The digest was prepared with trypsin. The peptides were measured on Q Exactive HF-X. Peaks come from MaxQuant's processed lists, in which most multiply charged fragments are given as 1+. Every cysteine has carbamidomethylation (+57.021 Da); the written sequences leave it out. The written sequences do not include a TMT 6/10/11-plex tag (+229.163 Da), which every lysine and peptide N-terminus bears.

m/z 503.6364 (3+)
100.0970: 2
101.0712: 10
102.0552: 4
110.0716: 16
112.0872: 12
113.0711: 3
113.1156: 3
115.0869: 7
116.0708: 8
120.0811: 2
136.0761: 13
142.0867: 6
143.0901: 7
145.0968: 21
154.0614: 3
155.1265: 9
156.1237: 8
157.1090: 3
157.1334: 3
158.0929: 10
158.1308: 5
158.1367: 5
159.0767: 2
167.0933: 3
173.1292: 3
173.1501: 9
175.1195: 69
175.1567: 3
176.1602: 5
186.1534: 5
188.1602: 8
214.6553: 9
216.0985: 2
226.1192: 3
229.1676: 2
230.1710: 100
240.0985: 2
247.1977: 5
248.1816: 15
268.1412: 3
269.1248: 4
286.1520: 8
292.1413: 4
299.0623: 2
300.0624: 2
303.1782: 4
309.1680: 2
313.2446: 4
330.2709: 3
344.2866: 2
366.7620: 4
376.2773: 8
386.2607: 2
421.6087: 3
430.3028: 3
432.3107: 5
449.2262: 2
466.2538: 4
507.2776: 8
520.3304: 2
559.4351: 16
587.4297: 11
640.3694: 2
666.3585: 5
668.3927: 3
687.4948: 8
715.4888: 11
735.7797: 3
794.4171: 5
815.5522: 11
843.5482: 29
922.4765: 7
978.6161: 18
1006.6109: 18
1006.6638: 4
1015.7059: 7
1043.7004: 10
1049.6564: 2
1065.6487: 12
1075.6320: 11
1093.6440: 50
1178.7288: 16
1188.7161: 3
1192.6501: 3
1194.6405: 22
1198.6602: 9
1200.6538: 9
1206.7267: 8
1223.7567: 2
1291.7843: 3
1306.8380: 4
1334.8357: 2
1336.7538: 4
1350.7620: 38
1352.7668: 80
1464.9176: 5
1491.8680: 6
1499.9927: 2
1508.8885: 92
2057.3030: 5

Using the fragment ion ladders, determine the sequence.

A precursor at m/z 503.6364 with charge 3+ means a neutral mass of 1507.887 Da.

The y series goes from the C-terminus, and its starting value is water plus a proton (19.018):
y1 175.1195: +156.1017 = R
y2 303.1782: +128.0587 = Q
y ion 666.3585: +363.1803 = residues not identified by this step
y ion 794.4171: +128.0586 = Q
y ion 922.4765: +128.0594 = Q
The gap from the last y ion to the whole peptide (MH+) is 586.42, which corresponds to K(+229.16) with the terminal +229.16

Stepping through the b ions from the N-terminus, beginning from a proton (1.007):
b1 587.4297: +586.4224 = K(+229.16) with the terminal +229.16
b2 715.4888: +128.0591 = Q
b3 843.5482: +128.0594 = Q
b4 1006.6109: +163.0627 = Y
b5 1093.6440: +87.0331 = S
b6 1206.7267: +113.0827 = L/I
Remaining mass between the last b ion and MH+ - H2O: 284.16 = a gap, perhaps Q + R

The matching peptide is KQQYSIQR; 1507.888 Da is its calculated mass. Note that the steps do not separate L from I.

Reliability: 0.99
Marked peaks: 175.1195: y1, 303.1782: y2, 666.3585: y5, 794.4171: y6, 922.4765: y7, 587.4297: b1, 715.4888: b2, 843.5482: b3, 1006.6109: b4, 1093.6440: b5, 1206.7267: b6, 157.1090: y1-H2O, 158.0929: y1-NH3, 286.1520: y2-NH3, 1075.6320: b5-H2O, 1188.7161: b6-H2O, 559.4351: a1, 687.4948: a2, 815.5522: a3, 978.6161: a4, 1065.6487: a5, 1178.7288: a6, 101.0712: immonium Q, 112.0872: immonium R-NH3, 136.0761: immonium Y, 230.1710: whole tag